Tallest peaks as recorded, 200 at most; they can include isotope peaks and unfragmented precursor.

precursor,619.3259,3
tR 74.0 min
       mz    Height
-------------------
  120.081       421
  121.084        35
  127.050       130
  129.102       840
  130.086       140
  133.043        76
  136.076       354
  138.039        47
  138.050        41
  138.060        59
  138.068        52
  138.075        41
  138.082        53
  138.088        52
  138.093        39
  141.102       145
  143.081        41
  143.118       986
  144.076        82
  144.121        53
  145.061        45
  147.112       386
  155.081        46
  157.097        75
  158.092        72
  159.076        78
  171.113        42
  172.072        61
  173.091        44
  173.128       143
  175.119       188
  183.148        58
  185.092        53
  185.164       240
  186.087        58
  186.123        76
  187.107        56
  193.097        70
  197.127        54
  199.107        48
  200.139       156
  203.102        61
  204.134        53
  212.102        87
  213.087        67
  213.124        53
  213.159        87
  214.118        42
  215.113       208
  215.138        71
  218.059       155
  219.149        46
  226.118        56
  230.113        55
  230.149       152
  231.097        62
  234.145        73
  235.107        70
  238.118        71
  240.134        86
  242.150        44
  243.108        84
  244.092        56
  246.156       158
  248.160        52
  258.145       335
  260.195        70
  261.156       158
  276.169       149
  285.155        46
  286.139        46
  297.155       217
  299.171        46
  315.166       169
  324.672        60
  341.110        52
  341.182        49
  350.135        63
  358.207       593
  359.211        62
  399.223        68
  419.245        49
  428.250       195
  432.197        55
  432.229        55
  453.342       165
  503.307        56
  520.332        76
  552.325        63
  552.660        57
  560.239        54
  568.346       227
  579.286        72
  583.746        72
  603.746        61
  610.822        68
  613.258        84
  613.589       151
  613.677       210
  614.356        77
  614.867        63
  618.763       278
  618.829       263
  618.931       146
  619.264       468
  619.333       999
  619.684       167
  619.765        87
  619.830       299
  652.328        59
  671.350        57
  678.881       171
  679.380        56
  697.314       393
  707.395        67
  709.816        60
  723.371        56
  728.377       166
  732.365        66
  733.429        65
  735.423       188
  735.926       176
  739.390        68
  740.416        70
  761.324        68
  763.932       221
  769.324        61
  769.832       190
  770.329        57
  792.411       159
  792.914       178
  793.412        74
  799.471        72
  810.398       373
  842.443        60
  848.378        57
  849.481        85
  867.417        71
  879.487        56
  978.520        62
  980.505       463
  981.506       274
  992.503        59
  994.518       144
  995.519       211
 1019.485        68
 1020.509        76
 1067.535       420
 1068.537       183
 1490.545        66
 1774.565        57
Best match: AVSGHYISFGPTAPIPNK
Chance of being right: 0.98
Modifications: none
Calculated mass: 1854.9628 Da
Precursor mass error: -3.7 ppm
Explained intensity: 28%
Bond coverage: 9 of 17
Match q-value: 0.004
Explained peaks: 147.112 is y1 | 261.156 is y2 | 358.207 is y3 | 568.346 is y5 | 419.245 is y8++ | 171.113 is b2 | 258.145 is b3 | 315.166 is b4 | 728.377 is b7 | 1019.485 is b10 | 129.102 is y1-H2O | 130.086 is y1-NH3 | 341.182 is y3-NH3 | 240.134 is b3-H2O | 297.155 is b4-H2O | 143.118 is a2 | 230.149 is a3 | 120.081 is immonium F | 136.076 is immonium Y | 121.084 is immonium F iso1 | 144.121 is a2 iso1 | 359.211 is y3 iso1

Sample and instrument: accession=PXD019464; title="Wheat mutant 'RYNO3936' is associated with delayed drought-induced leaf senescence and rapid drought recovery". Sample organism: Triticum aestivum. Cleaved with trypsin. The spectra were recorded on Orbitrap Fusion.